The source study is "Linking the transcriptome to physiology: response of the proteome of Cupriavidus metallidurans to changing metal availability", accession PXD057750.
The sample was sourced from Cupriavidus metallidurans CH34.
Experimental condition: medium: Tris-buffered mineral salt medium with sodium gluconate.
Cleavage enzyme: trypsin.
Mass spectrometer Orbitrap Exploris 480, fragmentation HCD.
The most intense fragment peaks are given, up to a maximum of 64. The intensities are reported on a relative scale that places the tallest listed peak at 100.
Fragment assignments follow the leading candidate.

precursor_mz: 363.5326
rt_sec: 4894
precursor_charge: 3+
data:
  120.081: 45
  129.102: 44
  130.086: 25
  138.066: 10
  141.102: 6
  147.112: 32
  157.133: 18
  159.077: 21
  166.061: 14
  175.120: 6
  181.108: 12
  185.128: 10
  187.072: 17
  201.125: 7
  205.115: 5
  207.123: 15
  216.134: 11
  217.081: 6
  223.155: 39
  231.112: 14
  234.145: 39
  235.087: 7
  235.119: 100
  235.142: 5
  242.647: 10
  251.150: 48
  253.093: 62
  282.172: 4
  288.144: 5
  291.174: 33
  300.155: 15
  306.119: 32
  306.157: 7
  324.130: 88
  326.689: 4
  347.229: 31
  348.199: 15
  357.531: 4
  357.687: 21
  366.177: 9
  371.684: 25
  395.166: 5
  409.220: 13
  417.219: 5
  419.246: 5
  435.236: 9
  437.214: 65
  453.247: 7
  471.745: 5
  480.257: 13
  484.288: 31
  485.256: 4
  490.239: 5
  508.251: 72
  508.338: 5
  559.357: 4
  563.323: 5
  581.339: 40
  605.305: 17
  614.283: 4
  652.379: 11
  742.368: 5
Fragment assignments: y1-H2O 129.102, y1-NH3 130.086, y1 147.112, internal-AL-CO 157.133, internal-DA-CO 159.077, internal-AL 185.128, internal-DA 187.072, internal-IS 201.125, internal-PH-CO 207.123, y2-H2O 216.134, internal-HI-CO 223.155, y2 234.145, internal-PH 235.119, y4^2 242.647, internal-HI 251.150, b2 253.093, y5-H2O^2 282.172, y5^2 291.174, internal-DAL 300.155, b3-H2O 306.119, internal-APH 306.157, b3 324.130, y6^2 326.689, y3 347.229, p-H2O^3 357.531, b7^2 371.684, a4 409.220, internal-PHIS 435.236, b4 437.214, b9^2 471.745, a5 480.257, y4 484.288, b5-H2O 490.239, b5 508.251, y5 581.339, b6 605.305, y6 652.379, b7 742.368
Leading candidate: HDALAPHISK
Probability correct: 99%
PTMs: none
Mass error: -1.3 ppm
Bond coverage: 8 of 9
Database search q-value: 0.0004
Protein match: Superoxide dismutase (sodB, Q1LR01)
Organism: Cupriavidus metallidurans
Observed mass: 1087.576 Da
Termini: one end was not made by the enzyme